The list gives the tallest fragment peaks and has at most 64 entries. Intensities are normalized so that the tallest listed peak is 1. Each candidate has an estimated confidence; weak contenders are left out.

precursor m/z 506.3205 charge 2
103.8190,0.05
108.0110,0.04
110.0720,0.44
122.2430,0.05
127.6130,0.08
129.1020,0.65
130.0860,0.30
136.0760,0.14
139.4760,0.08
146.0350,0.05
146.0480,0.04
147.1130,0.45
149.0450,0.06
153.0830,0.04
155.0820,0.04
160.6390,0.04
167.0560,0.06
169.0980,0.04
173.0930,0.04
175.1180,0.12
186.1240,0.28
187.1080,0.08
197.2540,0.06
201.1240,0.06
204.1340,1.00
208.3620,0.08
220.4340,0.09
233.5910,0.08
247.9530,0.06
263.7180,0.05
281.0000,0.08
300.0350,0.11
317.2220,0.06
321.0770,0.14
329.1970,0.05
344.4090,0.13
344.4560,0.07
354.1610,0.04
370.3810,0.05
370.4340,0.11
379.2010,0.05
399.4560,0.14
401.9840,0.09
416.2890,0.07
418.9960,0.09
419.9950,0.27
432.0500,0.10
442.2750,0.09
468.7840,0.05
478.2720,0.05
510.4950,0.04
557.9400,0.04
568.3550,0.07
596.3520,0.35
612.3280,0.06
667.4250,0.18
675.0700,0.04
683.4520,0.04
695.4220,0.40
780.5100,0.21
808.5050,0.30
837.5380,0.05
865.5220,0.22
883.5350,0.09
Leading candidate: TARPGIVIGK
Match confidence: 0.99
Modified residues: none; Formula: C45H82N14O12; Calculated mass: 1010.6237 Da; Precursor mass error: +2.7 ppm; Intensity explained: 56%; Bonds covered: 6 of 9; Protein match: Small ribosomal subunit protein uS3 (rpsC, P0A7V5); Protein positions: 70-79; Measured neutral mass: 1010.626 Da; Termini: one end was not made by the enzyme; Order taken from the database: T1-A2, P4-I6
Annotation: 129.1020 = y1-H2O, 130.0860 = y1-NH3, 147.1130 = y1, 155.0820 = b2-H2O, 173.0930 = b2, 186.1240 = y2-H2O, 187.1080 = y2-NH3, 204.1340 = y2, 317.2220 = y3, 329.1970 = b3, 416.2890 = y4, 568.3550 = a6, 596.3520 = b6, 667.4250 = a7, 683.4520 = y7, 695.4220 = b7, 780.5100 = a8, 808.5050 = b8, 837.5380 = a9, 865.5220 = b9

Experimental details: The sample: material: cell-free expression reaction (PURE system); time: 16 h at 37 °C; extract: tryptic digest. Digested with trypsin. The spectra were recorded on Q Exactive.